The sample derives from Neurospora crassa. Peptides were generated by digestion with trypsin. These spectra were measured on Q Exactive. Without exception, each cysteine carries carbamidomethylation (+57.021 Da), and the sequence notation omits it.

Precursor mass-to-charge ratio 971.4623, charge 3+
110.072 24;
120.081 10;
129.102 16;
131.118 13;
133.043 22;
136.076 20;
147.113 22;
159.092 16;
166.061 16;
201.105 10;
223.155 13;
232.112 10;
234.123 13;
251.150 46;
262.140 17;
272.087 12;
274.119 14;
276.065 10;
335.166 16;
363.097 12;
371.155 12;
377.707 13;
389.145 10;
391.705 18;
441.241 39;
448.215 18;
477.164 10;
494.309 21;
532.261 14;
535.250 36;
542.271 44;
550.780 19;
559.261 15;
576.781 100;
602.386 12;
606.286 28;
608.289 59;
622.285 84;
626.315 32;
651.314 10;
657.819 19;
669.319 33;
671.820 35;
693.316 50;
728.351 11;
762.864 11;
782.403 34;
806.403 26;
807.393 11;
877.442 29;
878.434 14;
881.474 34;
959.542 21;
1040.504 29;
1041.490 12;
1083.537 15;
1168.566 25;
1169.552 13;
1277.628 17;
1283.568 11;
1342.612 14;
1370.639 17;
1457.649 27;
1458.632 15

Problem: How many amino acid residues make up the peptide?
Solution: Length: 27 residues.

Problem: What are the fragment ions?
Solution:
mz,ion
110.072,Imm-H
129.102,y1-H2O+
133.043,Imm-C(cam)
136.076,Imm-Y
147.113,y1+
159.092,Imm-W
223.155,a2+
251.150,b2+
262.140,y2+
274.119,SW internal
276.065,DC internal
335.166,b6++
363.097,SDC internal
389.145,SWD internal
391.705,b7++
441.241,b8++
448.215,y3+
532.261,b5+
535.250,y4+
542.271,b10++
606.286,y5+
622.285,b11++
651.314,b6-H2O+
669.319,b6+
671.820,b12++
693.316,y6+
728.351,b13++
762.864,b14-H2O++
782.403,b7+
806.403,y7+
877.442,y8+
881.474,b8+
1040.504,y9+
1083.537,b10+
1168.566,y11+
1283.568,y12+
1342.612,b12+
1370.639,y13+
1457.649,y14+

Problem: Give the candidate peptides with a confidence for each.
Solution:
#1 LHGHSHIVSDCVISSDGAYALSASWDK (0.99)

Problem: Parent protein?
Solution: Small ribosomal subunit protein RACK1 (cpc-2, Q01369), residues 59 to 85.